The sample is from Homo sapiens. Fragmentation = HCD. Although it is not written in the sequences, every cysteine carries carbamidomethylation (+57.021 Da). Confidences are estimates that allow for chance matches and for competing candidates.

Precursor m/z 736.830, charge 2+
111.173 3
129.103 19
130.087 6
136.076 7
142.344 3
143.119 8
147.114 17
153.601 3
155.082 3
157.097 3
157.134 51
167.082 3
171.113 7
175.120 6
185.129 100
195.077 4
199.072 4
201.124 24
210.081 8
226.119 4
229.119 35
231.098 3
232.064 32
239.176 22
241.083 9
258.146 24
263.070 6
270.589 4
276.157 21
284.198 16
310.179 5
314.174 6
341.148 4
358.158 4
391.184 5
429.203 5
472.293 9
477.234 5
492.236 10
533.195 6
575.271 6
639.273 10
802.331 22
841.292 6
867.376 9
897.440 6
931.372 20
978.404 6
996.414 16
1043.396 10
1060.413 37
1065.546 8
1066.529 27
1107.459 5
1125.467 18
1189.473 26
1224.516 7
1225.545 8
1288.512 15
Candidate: IAVEEEYM(ox)TDEK
How sure: almost certain, 99%
Formula: C62H97N13O26S; Theoretical neutral mass: 1471.6388 Da; Taxon: Homo sapiens; Observed mass: 1471.645 Da
Explained peaks:
111.173 3 unassigned
129.103 19 y(1)-H2O
130.087 6 y(1)-NH3
136.076 7 immonium Y
142.344 3 unassigned
143.119 8 int AV-CO
147.114 17 y(1)
153.601 3 unassigned
155.082 3 unassigned
157.097 3 unassigned
157.134 51 a(2)
167.082 3 unassigned
171.113 7 int AV
175.120 6 unassigned
185.129 100 b(2)
195.077 4 unassigned
199.072 4 unassigned
201.124 24 int VE-CO
210.081 8 unassigned
226.119 4 unassigned
229.119 35 int VE
231.098 3 unassigned
232.064 32 unassigned
239.176 22 unassigned
241.083 9 unassigned
258.146 24 y(2)-H2O
263.070 6 unassigned
270.589 4 unassigned
276.157 21 y(2)
284.198 16 b(3)
310.179 5 unassigned
314.174 6 unassigned
341.148 4 unassigned
358.158 4 unassigned
391.184 5 y(3)
429.203 5 int AVEE
472.293 9 unassigned
477.234 5 unassigned
492.236 10 y(4)
533.195 6 unassigned
575.271 6 y(5)-CH4SO
639.273 10 y(5)
802.331 22 y(6)
841.292 6 unassigned
867.376 9 y(7)-CH4SO
897.440 6 unassigned
931.372 20 y(7)
978.404 6 unassigned
996.414 16 y(8)-CH4SO
1043.396 10 y(8)-NH3
1060.413 37 y(8)
1065.546 8 unassigned
1066.529 27 unassigned
1107.459 5 unassigned
1125.467 18 y(9)-CH4SO
1189.473 26 y(9)
1224.516 7 unassigned
1225.545 8 unassigned
1288.512 15 y(10)